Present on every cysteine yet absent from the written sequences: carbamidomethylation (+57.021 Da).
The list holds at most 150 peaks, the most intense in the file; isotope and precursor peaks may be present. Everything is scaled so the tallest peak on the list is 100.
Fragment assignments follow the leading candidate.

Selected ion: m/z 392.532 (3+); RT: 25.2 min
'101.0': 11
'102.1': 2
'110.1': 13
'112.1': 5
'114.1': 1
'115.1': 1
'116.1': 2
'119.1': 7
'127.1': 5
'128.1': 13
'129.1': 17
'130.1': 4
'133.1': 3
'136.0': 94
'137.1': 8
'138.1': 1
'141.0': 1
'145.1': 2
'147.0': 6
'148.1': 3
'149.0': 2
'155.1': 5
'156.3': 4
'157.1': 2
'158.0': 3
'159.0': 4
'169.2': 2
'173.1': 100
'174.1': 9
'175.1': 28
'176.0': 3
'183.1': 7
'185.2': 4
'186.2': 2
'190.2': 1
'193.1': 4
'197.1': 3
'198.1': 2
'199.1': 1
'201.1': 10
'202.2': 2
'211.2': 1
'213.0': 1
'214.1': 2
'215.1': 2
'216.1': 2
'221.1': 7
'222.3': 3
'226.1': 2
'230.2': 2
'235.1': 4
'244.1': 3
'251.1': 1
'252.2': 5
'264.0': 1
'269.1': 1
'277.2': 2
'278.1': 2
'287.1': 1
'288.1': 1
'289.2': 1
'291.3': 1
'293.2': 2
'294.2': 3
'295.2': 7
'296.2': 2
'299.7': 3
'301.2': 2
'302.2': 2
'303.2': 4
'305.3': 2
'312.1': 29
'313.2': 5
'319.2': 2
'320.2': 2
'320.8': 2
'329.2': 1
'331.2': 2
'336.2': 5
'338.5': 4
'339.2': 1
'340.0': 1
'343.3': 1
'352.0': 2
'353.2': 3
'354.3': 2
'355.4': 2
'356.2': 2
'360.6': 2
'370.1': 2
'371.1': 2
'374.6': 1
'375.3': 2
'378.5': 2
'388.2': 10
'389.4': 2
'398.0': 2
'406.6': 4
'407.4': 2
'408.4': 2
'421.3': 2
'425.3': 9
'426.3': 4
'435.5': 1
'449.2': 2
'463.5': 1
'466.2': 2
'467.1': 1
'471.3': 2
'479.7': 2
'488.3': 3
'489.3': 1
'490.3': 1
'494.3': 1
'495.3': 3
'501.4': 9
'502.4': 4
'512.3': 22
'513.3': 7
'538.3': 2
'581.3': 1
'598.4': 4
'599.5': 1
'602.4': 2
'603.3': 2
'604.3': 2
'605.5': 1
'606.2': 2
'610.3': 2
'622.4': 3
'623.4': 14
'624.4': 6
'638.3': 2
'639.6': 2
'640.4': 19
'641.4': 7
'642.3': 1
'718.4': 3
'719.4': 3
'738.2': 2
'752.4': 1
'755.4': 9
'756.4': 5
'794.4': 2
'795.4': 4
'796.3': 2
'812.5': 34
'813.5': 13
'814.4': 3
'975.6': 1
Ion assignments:
110.1  immonium H
136.0  immonium Y
173.1  a2
175.1  y1
201.1  b2
294.2  y2-18
295.2  y2-17
312.1  y2
425.3  y3
426.3  y3 M+1
488.3  y8^2
495.3  y4-17
501.4  b9^2
512.3  y4
513.3  y4 M+1
623.4  y5-17
624.4  y5-17 M+1
640.4  y5
641.4  y5 M+1
755.4  y6
756.4  y6 M+1
812.5  y7
813.5  y7 M+1
Match: TVYGDQSLHR, near certain
Share of listed intensity explained: 55%
Protein's organism: Mus musculus
Precursor neutral mass: 1174.574 Da
Order not shown by the fragments: T1-V2

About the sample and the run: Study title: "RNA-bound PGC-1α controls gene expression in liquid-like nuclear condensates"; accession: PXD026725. Species: Mus musculus. The proteins underwent trypsin digestion. Fragment m/z values are accurate only to about 0.5.